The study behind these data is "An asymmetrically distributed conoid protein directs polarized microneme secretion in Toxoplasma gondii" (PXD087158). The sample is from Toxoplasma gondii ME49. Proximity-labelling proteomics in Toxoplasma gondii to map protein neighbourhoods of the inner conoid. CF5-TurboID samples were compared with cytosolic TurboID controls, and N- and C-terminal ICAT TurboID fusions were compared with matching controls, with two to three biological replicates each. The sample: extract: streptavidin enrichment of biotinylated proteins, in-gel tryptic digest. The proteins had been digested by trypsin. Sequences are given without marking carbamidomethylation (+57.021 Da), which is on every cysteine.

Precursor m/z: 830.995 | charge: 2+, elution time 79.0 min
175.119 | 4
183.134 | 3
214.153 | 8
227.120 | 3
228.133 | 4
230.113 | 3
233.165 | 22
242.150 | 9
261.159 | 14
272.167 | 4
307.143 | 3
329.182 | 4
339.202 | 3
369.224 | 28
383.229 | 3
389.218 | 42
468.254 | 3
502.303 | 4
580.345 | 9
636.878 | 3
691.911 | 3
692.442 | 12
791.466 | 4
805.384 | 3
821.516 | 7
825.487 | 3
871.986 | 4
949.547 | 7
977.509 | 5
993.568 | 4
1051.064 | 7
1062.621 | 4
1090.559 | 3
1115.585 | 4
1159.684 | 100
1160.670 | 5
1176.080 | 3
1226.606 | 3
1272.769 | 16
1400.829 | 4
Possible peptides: {"FIQLPIQEPLLPPR": "firm"}
Formula: C80H129N19O19; Theoretical neutral mass: 1659.9712 Da; Intensity explained: 78%; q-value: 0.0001; Protein's organism: Toxoplasma gondii; Residues the ladder does not order: F1-I2, Q7-E8, P9-L11
Peaks accounted for:
175.119 | 4 = y1
183.134 | 3 = none
214.153 | 8 = int(IQ-CO)
227.120 | 3 = none
228.133 | 4 = none
230.113 | 3 = none
233.165 | 22 = a2
242.150 | 9 = int(IQ)
261.159 | 14 = b2
272.167 | 4 = y2
307.143 | 3 = none
329.182 | 4 = none
339.202 | 3 = int(QLP)
369.224 | 28 = y3
383.229 | 3 = none
389.218 | 42 = b3
468.254 | 3 = none
502.303 | 4 = b4
580.345 | 9 = y10++
636.878 | 3 = y11++
691.911 | 3 = y12-H2O++
692.442 | 12 = y6
791.466 | 4 = none
805.384 | 3 = none
821.516 | 7 = none
825.487 | 3 = none
871.986 | 4 = none
949.547 | 7 = y8
977.509 | 5 = none
993.568 | 4 = none
1051.064 | 7 = none
1062.621 | 4 = y9
1090.559 | 3 = none
1115.585 | 4 = none
1159.684 | 100 = y10
1160.670 | 5 = none
1176.080 | 3 = none
1226.606 | 3 = none
1272.769 | 16 = y11
1400.829 | 4 = y12